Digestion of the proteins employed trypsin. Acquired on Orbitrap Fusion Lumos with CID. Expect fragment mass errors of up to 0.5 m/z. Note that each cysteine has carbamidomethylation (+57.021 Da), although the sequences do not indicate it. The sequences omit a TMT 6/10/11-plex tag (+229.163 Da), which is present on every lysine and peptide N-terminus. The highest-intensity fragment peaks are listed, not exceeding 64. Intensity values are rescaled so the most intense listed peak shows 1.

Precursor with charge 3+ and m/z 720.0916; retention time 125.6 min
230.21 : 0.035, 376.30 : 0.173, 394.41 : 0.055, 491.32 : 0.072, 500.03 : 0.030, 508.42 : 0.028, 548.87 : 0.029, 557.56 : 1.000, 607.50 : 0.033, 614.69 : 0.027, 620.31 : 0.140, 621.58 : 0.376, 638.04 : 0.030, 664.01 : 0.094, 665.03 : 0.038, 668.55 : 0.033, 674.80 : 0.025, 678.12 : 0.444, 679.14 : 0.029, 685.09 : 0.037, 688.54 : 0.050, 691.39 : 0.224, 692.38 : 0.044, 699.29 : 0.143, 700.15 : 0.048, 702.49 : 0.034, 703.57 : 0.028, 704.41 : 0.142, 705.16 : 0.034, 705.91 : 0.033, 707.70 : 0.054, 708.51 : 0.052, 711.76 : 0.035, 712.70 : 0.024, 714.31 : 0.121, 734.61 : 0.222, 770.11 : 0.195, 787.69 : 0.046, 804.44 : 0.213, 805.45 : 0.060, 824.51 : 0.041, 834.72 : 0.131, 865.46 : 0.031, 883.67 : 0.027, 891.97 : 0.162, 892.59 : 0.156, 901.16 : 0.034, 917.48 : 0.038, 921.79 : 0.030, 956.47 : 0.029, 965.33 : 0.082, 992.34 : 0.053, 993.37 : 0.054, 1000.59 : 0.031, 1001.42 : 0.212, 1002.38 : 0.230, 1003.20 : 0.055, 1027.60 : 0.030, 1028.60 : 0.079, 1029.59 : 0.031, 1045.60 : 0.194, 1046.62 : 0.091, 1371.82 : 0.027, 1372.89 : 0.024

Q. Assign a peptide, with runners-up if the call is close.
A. SLKPNDQILAEDK
ID confidence: almost certain, 99%

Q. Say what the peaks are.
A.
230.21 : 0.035 ?, 376.30 : 0.173 y1, 394.41 : 0.055 b3(2+), 491.32 : 0.072 y2, 500.03 : 0.030 ?, 508.42 : 0.028 ?, 548.87 : 0.029 ?, 557.56 : 1.000 b6(2+), 607.50 : 0.033 ?, 614.69 : 0.027 ?, 620.31 : 0.140 y3, 621.58 : 0.376 b7(2+), 638.04 : 0.030 y9(2+), 664.01 : 0.094 ?, 665.03 : 0.038 ?, 668.55 : 0.033 ?, 674.80 : 0.025 ?, 678.12 : 0.444 b8(2+), 679.14 : 0.029 ?, 685.09 : 0.037 ?, 688.54 : 0.050 ?, 691.39 : 0.224 y4, 692.38 : 0.044 y4 M+1, 699.29 : 0.143 ?, 700.15 : 0.048 ?, 702.49 : 0.034 ?, 703.57 : 0.028 ?, 704.41 : 0.142 ?, 705.16 : 0.034 ?, 705.91 : 0.033 ?, 707.70 : 0.054 ?, 708.51 : 0.052 ?, 711.76 : 0.035 ?, 712.70 : 0.024 ?, 714.31 : 0.121 precursor-H2O(3+), 734.61 : 0.222 b9(2+), 770.11 : 0.195 b10(2+), 787.69 : 0.046 b3, 804.44 : 0.213 y5, 805.45 : 0.060 y5 M+1, 824.51 : 0.041 ?, 834.72 : 0.131 b11(2+), 865.46 : 0.031 ?, 883.67 : 0.027 ?, 891.97 : 0.162 b12(2+), 892.59 : 0.156 ?, 901.16 : 0.034 ?, 917.48 : 0.038 y6, 921.79 : 0.030 ?, 956.47 : 0.029 ?, 965.33 : 0.082 ?, 992.34 : 0.053 ?, 993.37 : 0.054 ?, 1000.59 : 0.031 ?, 1001.42 : 0.212 ?, 1002.38 : 0.230 ?, 1003.20 : 0.055 ?, 1027.60 : 0.030 y7-H2O, 1028.60 : 0.079 y7-NH3, 1029.59 : 0.031 y7-NH3 M+1, 1045.60 : 0.194 y7, 1046.62 : 0.091 y7 M+1, 1371.82 : 0.027 y10, 1372.89 : 0.024 y10 M+1

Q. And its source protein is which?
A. Adenosine kinase (Adk, Q64640), residues 48 to 60.

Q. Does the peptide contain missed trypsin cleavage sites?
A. Zero.